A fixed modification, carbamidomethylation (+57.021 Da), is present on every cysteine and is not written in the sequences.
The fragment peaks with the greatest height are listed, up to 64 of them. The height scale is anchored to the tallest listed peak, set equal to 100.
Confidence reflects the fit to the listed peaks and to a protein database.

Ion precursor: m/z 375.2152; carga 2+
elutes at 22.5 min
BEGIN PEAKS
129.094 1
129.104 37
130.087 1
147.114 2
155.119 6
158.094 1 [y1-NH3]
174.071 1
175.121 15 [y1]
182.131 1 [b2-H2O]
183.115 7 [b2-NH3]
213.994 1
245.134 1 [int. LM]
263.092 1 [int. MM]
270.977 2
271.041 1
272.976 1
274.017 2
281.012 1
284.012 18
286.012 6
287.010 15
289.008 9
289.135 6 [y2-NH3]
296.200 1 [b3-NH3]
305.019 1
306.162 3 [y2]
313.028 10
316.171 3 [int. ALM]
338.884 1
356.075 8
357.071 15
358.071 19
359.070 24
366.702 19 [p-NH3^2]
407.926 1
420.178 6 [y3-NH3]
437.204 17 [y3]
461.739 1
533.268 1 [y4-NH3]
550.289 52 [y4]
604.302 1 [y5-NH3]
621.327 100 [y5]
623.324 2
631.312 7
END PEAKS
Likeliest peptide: KALMMR (99%)
Mass error: +9.4 ppm; Bond coverage: 5 of 5; From protein: Serine/threonine-protein kinase B-raf (BRAF, P15056); Taxon: Homo sapiens

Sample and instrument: Taxon: Homo sapiens. Proteins were digested with trypsin. Fragmentation by HCD.